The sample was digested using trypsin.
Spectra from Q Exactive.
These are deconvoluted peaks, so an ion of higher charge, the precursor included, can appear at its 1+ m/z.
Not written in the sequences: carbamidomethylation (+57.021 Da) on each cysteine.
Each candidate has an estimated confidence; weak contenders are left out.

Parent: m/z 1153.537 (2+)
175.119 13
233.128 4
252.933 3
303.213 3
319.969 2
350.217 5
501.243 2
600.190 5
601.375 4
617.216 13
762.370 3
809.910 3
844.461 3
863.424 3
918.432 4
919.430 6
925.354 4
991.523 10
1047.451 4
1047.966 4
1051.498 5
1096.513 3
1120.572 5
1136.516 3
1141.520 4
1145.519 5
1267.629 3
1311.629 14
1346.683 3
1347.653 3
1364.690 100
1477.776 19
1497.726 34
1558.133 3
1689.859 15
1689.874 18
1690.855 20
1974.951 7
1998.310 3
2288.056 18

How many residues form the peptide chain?
A total of 20 residues.

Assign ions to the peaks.
175.12  y_1+
303.21  y_2+
601.38  y_5+
844.46  y_7+
991.52  y_8+
1120.57  y_9+
1267.63  y_10+
1364.69  y_11+
1477.78  y_12+
1689.86  y_14+
1974.95  y_17+
617.22  b_6+
1346.68  y_11-H2O+
1347.65  y_11-NH3+
600.19  b_6-NH3+
925.35  b_9-NH3+
1690.86  y_14+ iso1

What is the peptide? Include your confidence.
{"DTDGNNPDLPFEFNEANLKR": "very strong, 99%"}

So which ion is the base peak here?
Identity of m/z 1364.690: y_11+ - the last 11 residues (PFEFNEANLKR), charge 1+.

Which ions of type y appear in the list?
y1, y2, y5, y7, y8, y9, y10, y11, y12, y14 and y17.